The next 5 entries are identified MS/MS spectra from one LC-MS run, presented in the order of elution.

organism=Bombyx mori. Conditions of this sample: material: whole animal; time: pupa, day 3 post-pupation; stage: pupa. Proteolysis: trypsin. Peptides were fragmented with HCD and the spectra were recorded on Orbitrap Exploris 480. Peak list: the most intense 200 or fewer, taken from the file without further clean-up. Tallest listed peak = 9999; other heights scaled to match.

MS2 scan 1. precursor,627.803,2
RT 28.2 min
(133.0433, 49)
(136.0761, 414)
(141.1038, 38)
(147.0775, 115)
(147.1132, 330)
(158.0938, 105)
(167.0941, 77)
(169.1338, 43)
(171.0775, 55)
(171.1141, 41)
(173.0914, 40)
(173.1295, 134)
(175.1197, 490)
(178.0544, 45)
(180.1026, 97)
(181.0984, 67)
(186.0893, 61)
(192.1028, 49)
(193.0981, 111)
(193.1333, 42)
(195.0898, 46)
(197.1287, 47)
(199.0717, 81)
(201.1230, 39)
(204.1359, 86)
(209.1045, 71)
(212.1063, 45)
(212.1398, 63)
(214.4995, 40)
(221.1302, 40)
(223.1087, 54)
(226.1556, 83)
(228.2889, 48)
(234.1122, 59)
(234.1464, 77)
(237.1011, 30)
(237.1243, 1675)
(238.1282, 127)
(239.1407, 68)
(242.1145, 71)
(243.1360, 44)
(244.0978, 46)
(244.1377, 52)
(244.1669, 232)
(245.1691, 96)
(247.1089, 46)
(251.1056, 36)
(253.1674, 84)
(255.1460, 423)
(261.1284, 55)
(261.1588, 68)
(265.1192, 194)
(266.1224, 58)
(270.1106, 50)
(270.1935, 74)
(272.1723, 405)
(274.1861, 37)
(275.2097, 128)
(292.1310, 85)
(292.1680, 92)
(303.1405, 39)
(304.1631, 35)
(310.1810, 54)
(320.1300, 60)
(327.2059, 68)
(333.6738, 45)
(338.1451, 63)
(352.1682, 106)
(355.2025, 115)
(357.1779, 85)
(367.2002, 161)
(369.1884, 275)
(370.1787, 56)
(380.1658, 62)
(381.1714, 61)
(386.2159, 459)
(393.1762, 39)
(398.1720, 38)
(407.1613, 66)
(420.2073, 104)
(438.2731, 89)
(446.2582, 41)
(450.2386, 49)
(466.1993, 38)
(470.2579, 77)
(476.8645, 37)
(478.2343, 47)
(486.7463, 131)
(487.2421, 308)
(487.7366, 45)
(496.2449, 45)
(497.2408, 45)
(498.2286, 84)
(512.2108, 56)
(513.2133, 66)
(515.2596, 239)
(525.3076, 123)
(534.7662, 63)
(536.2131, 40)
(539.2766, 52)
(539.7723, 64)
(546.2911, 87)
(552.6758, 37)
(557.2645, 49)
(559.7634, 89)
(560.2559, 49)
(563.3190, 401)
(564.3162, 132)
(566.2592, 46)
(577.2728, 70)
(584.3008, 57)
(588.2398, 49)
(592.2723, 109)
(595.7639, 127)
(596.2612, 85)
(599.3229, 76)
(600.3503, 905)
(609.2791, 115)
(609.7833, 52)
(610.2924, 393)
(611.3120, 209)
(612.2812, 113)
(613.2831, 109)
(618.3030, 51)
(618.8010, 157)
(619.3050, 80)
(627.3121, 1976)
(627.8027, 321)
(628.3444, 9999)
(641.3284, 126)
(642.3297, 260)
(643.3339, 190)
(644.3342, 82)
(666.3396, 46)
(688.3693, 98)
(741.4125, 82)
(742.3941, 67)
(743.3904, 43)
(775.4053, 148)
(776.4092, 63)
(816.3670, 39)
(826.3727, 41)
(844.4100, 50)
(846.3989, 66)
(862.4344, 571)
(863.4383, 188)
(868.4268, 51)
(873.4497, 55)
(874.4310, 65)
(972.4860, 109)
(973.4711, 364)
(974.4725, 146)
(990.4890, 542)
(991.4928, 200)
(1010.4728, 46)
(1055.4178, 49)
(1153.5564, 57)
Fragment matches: 147.1132 is y1+, 275.2097 is y2+, 438.2731 is y3+, 525.3076 is y4+, 688.3693 is y5+, 775.4053 is y6+, 862.4344 is y7+, 990.4890 is y8+, 1153.5564 is y9+, 265.1192 is b2+, 393.1762 is b3+, 972.4860 is y8-H2O+, 973.4711 is y8-NH3+, 486.7463 is y8-H2O++, 487.2421 is y8-NH3++, 247.1089 is b2-H2O+, 237.1243 is a2+, 618.8010 is precursor-H2O++, 627.8027 is precursor++, 136.0761 is immonium Y, 238.1282 is a2+ 13C, 266.1224 is b2+ 13C, 619.3050 is precursor-H2O++ 13C, 776.4092 is y6+ 13C, 863.4383 is y7+ 13C, 974.4725 is y8-NH3+ 13C, 991.4928 is y8+ 13C
Hits:
#1 TYQSSYSYKK 99%
Calculated mass: 1253.5928 Da
Backbone bonds with an ion: 9 of 9
From protein: Uncharacterized protein (A0A8R2M5H8)
Taxon: Bombyx mori
Measured neutral mass: 1253.591 Da

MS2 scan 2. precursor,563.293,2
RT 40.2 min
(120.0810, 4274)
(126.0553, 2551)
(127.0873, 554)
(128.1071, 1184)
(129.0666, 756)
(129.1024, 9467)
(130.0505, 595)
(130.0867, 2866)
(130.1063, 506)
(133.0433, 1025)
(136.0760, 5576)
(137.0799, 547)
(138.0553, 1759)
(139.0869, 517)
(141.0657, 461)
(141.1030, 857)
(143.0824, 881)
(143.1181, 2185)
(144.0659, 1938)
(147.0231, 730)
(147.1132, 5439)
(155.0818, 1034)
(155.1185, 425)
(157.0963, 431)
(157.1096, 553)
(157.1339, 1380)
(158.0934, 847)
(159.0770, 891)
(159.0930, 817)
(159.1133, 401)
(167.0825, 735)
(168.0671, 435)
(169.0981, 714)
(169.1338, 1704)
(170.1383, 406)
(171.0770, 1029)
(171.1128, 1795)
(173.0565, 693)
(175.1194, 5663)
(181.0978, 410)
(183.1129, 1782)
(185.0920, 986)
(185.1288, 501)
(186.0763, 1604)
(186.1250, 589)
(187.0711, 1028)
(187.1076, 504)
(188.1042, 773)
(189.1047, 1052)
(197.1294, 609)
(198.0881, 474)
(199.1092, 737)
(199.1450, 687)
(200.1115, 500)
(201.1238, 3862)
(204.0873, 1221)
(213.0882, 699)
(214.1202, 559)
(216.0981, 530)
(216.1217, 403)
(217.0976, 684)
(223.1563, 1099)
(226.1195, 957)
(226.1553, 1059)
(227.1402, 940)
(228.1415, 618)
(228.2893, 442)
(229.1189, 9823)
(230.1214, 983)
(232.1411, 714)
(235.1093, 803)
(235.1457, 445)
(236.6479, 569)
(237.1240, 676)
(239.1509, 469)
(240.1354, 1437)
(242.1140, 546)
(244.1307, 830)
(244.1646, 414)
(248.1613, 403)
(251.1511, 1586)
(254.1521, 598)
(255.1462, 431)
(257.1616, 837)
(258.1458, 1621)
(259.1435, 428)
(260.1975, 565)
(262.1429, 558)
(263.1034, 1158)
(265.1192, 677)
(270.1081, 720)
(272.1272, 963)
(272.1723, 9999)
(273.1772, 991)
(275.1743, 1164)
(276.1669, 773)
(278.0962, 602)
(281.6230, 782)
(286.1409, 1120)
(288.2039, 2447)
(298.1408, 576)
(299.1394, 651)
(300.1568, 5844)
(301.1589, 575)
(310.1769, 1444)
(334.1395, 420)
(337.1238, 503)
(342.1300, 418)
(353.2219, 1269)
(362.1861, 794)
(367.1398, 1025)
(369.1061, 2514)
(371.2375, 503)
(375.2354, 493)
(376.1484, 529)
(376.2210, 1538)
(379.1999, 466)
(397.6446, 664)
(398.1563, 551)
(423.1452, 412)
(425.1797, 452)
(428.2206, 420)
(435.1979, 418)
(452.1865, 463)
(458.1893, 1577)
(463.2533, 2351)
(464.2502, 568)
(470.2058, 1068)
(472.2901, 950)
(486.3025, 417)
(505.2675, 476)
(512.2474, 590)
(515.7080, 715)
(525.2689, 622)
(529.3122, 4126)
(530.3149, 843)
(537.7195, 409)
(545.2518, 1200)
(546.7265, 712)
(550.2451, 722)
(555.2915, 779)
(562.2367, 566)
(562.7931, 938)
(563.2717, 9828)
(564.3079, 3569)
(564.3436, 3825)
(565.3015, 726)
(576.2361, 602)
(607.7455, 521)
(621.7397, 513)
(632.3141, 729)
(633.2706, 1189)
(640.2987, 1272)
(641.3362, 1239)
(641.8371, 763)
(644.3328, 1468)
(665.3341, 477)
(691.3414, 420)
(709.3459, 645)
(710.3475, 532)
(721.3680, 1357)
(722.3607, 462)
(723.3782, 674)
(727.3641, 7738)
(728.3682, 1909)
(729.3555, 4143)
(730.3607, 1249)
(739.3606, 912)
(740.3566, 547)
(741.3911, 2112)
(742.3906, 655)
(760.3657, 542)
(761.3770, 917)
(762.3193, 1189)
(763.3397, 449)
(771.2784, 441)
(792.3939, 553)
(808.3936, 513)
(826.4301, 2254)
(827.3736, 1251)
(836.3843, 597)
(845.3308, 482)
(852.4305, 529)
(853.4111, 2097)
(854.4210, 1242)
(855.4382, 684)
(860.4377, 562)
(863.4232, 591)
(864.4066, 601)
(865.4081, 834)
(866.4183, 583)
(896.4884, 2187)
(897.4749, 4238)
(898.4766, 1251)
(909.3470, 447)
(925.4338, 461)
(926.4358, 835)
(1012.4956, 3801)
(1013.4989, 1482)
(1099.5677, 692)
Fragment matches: 147.1132 is y1+, 275.1743 is y2+, 376.2210 is y3+, 463.2533 is y4+, 727.3641 is y6+, 826.4301 is y7+, 897.4749 is y8+, 1012.4956 is y9+, 229.1189 is b2+, 300.1568 is b3+, 129.1024 is y1-H2O+, 130.0867 is y1-NH3+, 257.1616 is y2-H2O+, 258.1458 is y2-NH3+, 201.1238 is a2+, 286.1409 is int. DAV, 136.0760 is immonium Y, 130.1063 is y1-H2O+ 13C, 137.0799 is immonium Y 13C, 230.1214 is b2+ 13C, 301.1589 is b3+ 13C, 728.3682 is y6+ 13C, 898.4766 is y8+ 13C, 1013.4989 is y9+ 13C
Hits:
#1 IDAVYTSTQK 99%
Calculated mass: 1124.5714 Da
Backbone bonds with an ion: 8 of 9
Measured neutral mass: 1124.571 Da
Probably co-isolated: DGVNVDNTYK, 2+, precursor 562.76. Ions: 173.0565 is b2+, 272.1272 is b3+, 310.1769 is y2+, 525.2689 is y4+, 640.2987 is y5+, 739.3606 is y6+, 853.4111 is y7+

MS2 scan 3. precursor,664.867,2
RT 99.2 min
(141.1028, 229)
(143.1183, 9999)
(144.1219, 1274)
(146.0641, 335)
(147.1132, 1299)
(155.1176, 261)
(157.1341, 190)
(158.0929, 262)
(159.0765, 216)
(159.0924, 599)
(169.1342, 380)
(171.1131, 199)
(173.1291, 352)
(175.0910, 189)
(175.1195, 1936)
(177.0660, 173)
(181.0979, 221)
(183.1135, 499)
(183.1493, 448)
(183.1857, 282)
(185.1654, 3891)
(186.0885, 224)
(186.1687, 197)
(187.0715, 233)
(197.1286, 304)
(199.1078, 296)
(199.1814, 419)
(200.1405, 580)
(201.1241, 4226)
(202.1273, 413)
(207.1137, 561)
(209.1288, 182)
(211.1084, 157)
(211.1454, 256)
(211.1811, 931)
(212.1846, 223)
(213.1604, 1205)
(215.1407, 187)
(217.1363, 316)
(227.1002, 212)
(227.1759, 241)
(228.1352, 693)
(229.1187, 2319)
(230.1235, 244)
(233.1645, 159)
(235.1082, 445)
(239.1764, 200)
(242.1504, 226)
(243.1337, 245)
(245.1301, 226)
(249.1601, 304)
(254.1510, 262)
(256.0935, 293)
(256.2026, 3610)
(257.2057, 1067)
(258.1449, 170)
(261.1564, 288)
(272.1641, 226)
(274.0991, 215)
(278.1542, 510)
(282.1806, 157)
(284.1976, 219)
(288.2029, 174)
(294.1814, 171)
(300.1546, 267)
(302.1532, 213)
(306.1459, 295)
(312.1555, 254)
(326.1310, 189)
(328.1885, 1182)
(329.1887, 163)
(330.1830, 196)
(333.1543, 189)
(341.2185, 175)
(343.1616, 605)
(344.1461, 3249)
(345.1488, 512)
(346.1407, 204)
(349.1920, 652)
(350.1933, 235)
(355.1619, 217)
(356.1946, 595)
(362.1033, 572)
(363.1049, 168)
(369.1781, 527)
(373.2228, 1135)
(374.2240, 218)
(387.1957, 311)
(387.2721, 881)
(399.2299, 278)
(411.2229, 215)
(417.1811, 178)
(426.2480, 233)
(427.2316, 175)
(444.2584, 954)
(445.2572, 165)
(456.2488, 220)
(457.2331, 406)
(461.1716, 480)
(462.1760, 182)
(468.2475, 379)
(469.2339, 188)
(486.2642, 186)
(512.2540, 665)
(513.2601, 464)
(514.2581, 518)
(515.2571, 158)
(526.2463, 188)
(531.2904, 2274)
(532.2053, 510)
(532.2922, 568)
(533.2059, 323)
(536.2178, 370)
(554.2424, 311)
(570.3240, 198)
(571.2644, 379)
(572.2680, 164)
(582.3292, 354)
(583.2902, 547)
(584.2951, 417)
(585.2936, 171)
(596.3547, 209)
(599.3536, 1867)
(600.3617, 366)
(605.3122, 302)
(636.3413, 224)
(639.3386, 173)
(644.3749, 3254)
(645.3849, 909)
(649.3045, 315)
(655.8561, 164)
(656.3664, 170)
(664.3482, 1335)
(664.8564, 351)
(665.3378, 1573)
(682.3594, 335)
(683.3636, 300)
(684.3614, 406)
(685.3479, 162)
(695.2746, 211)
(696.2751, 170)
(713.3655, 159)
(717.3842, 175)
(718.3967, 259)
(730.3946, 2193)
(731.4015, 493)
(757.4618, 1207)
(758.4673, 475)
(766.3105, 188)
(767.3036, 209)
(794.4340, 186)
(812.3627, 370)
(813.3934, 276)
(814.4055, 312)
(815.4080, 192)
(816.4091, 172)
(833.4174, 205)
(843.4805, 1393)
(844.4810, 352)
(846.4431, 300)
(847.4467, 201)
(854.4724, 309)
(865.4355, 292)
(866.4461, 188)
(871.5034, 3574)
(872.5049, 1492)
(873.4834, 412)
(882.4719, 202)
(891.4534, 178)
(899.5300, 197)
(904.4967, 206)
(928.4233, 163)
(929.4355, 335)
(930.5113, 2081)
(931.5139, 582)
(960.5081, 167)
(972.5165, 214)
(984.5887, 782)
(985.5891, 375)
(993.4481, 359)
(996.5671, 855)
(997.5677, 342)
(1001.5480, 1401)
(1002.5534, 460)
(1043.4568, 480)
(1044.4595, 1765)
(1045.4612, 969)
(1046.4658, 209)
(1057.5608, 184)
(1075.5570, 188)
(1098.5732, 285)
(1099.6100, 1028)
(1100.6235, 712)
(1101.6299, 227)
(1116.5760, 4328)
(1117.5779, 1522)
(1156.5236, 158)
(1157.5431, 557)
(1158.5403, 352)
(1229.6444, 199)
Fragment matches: 175.1195 is y1+, 288.2029 is y2+, 387.2721 is y3+, 599.3536 is y5+, 843.4805 is y7+, 930.5113 is y8+, 1001.5480 is y9+, 1116.5760 is y10+, 213.1604 is b2+, 328.1885 is b3+, 399.2299 is b4+, 158.0929 is y1-NH3+, 582.3292 is y5-NH3+, 713.3655 is y6-NH3+, 1098.5732 is y10-H2O+, 468.2475 is b5-H2O+, 185.1654 is a2+, 254.1510 is int. ASI-H2O, 272.1641 is int. ASI, 300.1546 is int. IDA, 312.1555 is int. PDV, 186.1687 is a2+ 13C, 329.1887 is b3+ 13C, 600.3617 is y5+ 13C, 844.4810 is y7+ 13C, 931.5139 is y8+ 13C, 1002.5534 is y9+ 13C, 1117.5779 is y10+ 13C
Hits:
#1 VIDASIMPDVLR 99%
Calculated mass: 1327.7170 Da
Backbone bonds with an ion: 8 of 11
From protein: Glucose-methanol-choline oxidoreductase N-terminal domain-containing protein (101741394, A0A8R1WLR9)
Taxon: Bombyx mori
Measured neutral mass: 1327.719 Da

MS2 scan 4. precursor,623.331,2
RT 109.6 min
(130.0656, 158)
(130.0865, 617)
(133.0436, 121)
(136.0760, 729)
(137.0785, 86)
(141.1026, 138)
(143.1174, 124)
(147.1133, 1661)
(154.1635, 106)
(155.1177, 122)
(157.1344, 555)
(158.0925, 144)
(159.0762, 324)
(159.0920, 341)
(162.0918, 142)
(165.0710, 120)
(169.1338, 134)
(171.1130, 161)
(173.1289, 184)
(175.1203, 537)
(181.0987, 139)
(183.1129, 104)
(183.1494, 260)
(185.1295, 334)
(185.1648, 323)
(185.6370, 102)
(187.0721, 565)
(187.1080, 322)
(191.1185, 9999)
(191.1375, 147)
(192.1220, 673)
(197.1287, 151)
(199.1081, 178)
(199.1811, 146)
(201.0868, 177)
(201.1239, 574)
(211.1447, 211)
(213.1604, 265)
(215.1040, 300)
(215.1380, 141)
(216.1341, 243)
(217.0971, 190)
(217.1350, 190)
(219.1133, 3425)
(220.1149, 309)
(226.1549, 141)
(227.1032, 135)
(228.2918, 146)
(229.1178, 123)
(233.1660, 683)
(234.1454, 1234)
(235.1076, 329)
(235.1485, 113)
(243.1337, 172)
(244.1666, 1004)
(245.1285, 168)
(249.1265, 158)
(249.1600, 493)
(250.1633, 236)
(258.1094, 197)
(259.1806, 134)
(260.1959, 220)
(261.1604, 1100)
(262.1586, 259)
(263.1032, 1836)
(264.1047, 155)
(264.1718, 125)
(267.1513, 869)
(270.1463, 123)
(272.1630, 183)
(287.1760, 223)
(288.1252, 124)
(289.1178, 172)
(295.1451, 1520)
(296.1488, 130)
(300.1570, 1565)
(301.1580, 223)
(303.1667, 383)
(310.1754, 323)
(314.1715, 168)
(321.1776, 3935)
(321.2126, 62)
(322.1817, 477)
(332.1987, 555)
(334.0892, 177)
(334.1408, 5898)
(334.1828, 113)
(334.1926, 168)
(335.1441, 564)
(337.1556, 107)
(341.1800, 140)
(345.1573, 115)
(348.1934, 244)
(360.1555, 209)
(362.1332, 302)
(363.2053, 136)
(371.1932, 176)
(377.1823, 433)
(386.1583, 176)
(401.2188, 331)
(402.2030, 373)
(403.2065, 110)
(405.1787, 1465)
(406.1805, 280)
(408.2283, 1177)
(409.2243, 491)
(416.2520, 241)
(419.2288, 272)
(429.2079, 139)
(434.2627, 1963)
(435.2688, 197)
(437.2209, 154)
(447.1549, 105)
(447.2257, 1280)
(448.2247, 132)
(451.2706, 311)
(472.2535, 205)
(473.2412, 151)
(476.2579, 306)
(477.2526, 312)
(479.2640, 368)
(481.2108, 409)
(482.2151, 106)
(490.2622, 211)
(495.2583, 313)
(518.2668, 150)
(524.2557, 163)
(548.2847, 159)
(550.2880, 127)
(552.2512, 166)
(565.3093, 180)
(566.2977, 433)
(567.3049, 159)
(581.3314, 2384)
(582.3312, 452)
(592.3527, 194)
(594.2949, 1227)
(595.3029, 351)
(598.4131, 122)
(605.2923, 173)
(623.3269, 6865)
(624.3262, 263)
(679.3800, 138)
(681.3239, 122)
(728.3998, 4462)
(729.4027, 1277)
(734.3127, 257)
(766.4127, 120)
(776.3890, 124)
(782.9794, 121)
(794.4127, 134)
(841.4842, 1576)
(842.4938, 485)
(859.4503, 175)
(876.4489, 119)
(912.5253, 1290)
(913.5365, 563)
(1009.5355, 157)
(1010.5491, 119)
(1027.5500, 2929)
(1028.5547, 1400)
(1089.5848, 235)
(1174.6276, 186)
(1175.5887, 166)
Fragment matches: 147.1133 is y1+, 234.1454 is y2+, 321.1776 is y3+, 434.2627 is y4+, 581.3314 is y5+, 728.3998 is y6+, 841.4842 is y7+, 912.5253 is y8+, 1027.5500 is y9+, 1174.6276 is y10+, 219.1133 is b2+, 334.1408 is b3+, 405.1787 is b4+, 518.2668 is b5+, 130.0865 is y1-NH3+, 216.1341 is y2-H2O+, 303.1667 is y3-H2O+, 416.2520 is y4-H2O+, 1009.5355 is y9-H2O+, 191.1185 is a2+, 377.1823 is a4+, 623.3269 is precursor++, 157.1344 is int. AI-CO, 159.0762 is int. DA-CO, 173.1289 is int. IS-CO, 183.1129 is int. IS-H2O, 185.1295 is int. AI, 187.0721 is int. DA, 201.1239 is int. IS, 233.1660 is int. IF-CO, 235.1076 is int. FD-CO, 261.1604 is int. IF, 263.1032 is int. FD, 267.1513 is int. FF-CO, 295.1451 is int. FF, 300.1570 is int. DAI, 332.1987 is int. AIF, 348.1934 is int. FIS, 408.2283 is int. IFF, 447.2257 is int. FDAI, 479.2640 is int. AIFF, 495.2583 is int. FFIS, 192.1220 is a2+ 13C, 220.1149 is b2+ 13C, 235.1485 is y2+ 13C, 264.1047 is int. FD 13C, 296.1488 is int. FF 13C, 301.1580 is int. DAI 13C, 322.1817 is y3+ 13C, 335.1441 is b3+ 13C, 406.1805 is b4+ 13C, 435.2688 is y4+ 13C, 448.2247 is int. FDAI 13C, 582.3312 is y5+ 13C, 729.4027 is y6+ 13C, 842.4938 is y7+ 13C, 913.5365 is y8+ 13C, 1028.5547 is y9+ 13C
Hits:
#1 AFDAIFFISSK 99%
Calculated mass: 1244.6441 Da
Backbone bonds with an ion: 10 of 10
Measured neutral mass: 1244.647 Da

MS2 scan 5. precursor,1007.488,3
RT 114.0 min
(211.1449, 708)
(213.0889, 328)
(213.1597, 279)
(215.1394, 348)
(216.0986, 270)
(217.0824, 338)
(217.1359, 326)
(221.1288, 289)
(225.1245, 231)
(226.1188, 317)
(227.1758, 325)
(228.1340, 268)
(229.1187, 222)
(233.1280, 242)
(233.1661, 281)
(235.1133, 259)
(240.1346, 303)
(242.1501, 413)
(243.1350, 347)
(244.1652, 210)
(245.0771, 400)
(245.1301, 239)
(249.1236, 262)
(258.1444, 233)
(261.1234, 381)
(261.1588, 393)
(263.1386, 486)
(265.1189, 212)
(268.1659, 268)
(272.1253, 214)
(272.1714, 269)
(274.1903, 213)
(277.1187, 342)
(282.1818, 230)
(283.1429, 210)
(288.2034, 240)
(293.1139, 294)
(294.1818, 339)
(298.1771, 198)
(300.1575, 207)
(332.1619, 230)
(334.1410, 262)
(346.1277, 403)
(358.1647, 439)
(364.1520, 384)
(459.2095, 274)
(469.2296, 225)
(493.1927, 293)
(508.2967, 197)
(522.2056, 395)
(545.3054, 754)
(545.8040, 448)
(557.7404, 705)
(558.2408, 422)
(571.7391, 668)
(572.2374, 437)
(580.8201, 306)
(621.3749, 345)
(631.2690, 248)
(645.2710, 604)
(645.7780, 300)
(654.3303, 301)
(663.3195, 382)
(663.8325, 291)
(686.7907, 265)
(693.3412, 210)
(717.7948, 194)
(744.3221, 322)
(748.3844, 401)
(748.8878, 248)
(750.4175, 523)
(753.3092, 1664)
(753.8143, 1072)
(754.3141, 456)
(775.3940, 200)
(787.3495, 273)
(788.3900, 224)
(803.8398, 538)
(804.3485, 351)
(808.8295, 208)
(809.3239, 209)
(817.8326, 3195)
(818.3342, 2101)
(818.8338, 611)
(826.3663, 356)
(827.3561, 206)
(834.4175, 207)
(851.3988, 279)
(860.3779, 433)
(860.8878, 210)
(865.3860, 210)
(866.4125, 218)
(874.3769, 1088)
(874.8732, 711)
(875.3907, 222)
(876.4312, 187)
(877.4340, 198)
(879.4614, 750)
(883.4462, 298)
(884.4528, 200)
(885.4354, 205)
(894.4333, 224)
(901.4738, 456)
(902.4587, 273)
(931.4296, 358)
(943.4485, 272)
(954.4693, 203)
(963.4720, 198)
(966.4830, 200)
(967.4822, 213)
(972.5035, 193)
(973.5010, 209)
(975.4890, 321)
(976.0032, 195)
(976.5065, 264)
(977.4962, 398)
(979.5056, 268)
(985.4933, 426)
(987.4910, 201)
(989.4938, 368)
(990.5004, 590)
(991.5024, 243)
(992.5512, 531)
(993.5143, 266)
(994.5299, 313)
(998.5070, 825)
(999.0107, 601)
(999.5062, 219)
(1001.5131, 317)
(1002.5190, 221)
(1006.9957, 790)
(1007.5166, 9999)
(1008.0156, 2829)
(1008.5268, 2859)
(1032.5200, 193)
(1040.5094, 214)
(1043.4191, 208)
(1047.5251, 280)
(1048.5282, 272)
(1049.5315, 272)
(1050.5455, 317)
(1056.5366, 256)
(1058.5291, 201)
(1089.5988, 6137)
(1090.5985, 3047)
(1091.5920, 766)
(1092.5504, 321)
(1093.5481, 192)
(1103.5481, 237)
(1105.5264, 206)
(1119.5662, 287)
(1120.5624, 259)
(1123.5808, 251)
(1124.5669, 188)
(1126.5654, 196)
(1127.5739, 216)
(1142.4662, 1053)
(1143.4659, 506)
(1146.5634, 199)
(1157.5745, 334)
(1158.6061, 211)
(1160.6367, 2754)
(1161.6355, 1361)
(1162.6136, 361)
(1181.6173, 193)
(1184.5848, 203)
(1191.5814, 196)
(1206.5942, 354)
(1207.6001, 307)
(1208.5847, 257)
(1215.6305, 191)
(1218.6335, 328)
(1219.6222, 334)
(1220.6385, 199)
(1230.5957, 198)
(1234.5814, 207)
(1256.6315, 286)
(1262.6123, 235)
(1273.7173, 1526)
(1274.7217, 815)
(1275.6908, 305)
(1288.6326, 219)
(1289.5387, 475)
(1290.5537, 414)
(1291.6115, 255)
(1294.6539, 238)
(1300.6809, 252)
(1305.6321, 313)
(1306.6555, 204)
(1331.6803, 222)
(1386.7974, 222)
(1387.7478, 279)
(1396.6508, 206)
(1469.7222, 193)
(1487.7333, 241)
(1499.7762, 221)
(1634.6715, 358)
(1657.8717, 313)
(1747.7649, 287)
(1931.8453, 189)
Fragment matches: 274.1903 is y2+, 508.2967 is y4+, 621.3749 is y5+, 750.4175 is y6+, 879.4614 is y7+, 992.5512 is y8+, 1089.5988 is y9+, 545.3054 is y9++, 1160.6367 is y10+, 580.8201 is y10++, 1273.7173 is y11+, 1386.7974 is y12+, 1043.4191 is b9+, 522.2056 is b9++, 1142.4662 is b10+, 571.7391 is b10++, 1289.5387 is b11+, 645.2710 is b11++, 753.3092 is b13++, 1634.6715 is b14+, 817.8326 is b14++, 1747.7649 is b15+, 874.3769 is b15++, 1931.8453 is b17+, 686.7907 is b12-H2O++, 808.8295 is b14-H2O++, 211.1449 is int. PL, 215.1394 is int. EL-CO, 217.0824 is int. ES, 221.1288 is int. FT-CO, 225.1245 is int. EL-H2O, 227.1758 is int. LL, 243.1350 is int. EL, 245.0771 is int. DE, 249.1236 is int. FT, 263.1386 is int. YV, 282.1818 is int. LAP, 346.1277 is int. TDE, 358.1647 is int. DEL, 364.1520 is int. FTD, 459.2095 is int. TDEL, 469.2296 is int. PLEE, 493.1927 is int. FTDE, 545.8040 is y9++ 13C, 572.2374 is b10++ 13C, 645.7780 is b11++ 13C, 753.8143 is b13++ 13C, 754.3141 is b13++ 13C2, 809.3239 is b14-H2O++ 13C, 818.3342 is b14++ 13C, 818.8338 is b14++ 13C2, 874.8732 is b15++ 13C, 1090.5985 is y9+ 13C, 1143.4659 is b10+ 13C, 1161.6355 is y10+ 13C, 1274.7217 is y11+ 13C
Hits:
#1 AESTHHYC(+57.02)GVFTDELLAPLEELAYVR 90%
Calculated mass: 3019.4386 Da
Backbone bonds with an ion: 14 of 25
Measured neutral mass: 3019.442 Da